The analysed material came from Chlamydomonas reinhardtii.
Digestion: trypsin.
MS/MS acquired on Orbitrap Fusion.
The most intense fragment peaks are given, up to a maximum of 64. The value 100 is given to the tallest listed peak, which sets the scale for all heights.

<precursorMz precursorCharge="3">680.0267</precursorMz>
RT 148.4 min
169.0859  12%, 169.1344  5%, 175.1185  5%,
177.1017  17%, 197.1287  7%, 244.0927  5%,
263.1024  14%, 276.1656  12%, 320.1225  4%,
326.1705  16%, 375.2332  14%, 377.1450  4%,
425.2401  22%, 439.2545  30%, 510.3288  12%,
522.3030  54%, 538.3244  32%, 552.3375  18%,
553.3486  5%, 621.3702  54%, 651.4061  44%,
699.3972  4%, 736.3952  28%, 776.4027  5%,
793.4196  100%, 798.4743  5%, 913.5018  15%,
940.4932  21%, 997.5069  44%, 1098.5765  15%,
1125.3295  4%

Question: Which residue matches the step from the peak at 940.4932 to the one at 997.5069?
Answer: Spacing 57.0137 -> glycine (G), residue mass 57.0215.

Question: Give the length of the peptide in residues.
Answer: It contains 18 residues.

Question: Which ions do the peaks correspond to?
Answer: y1 +R 175.1185; y2 +T 276.1656; y3 +V 375.2332; y4 +F 522.3030; y5 +V 621.3702; y6 +D 736.3952; y7 +G 793.4196; y8 +F 940.4932; y9 +G 997.5069; b2 +VP 197.1287; b4 +VE 425.2401; b5 +I 538.3244; b6 +I 651.4061; b7 +F 798.4743; b8 +D 913.5018; b10 +QG 1098.5765; a2 169.1344; a5 510.3288; int DQ 244.0927; int FD 263.1024; int FGD 320.1225; int PVE 326.1705; int GFGD 377.1450; int PVEI 439.2545; int PVEII 552.3375

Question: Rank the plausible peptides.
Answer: VPVEIIFDQGFGDVFVTR
Estimated confidence: 99%
Alternatives: none found